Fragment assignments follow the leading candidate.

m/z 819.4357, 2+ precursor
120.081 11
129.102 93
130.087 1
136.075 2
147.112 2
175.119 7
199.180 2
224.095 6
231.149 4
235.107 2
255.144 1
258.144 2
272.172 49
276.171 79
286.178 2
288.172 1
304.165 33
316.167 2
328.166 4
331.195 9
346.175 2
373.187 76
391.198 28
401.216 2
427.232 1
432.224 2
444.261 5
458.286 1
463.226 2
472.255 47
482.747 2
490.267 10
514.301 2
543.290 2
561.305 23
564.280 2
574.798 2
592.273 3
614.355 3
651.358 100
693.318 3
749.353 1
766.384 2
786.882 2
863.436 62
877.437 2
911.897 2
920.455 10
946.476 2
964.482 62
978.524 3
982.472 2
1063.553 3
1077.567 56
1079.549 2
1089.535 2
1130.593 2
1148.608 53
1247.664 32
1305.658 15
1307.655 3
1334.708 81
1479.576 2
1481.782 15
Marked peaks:
| m/z | ion |
|---|---|
| 175.119 | y1 +R |
| 272.172 | y2 +P |
| 401.216 | y3 +E |
| 514.301 | y4 +L |
| 651.358 | y5 +H |
| 766.384 | y6 +D |
| 863.436 | y7 +P |
| 432.224 | y7^2 |
| 964.482 | y8 +T |
| 482.747 | y8^2 |
| 1077.567 | y9 +I |
| 1148.608 | y10 +A |
| 1247.664 | y11 +V |
| 1334.708 | y12 +S |
| 1481.782 | y13 +F |
| 304.165 | b2 +(+57.02)-VF |
| 391.198 | b3 +S |
| 490.267 | b4 +V |
| 561.305 | b5 +A |
| 255.144 | y2-NH3 |
| 749.353 | y6-NH3 |
| 946.476 | y8-H2O |
| 1130.593 | y10-H2O |
| 373.187 | b3-H2O |
| 472.255 | b4-H2O |
| 543.290 | b5-H2O |
| 129.102 | a1 |
| 276.171 | a2 |
| 235.107 | internal FS |
| 258.144 | internal SVA |
| 286.178 | internal AIT |
| 592.273 | internal PDHLE |
| 120.081 | F immonium |
Rank 1: (+57.02)-VFSVAITPDHLEPR [very likely]
Molecular formula: C74H116N20O22; Calculated mass: 1636.8573 Da; Intensity explained: 90%; Protein: Collagen alpha-1(VI) chain (Col6a1, Q04857); Species: Mus musculus; Stretches of unproven order: none

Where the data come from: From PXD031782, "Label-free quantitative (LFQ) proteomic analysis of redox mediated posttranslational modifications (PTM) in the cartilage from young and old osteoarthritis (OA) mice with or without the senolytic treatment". Source species: Mus musculus. The enzyme used for digestion was trypsin. Acquisition was done on Q Exactive HF.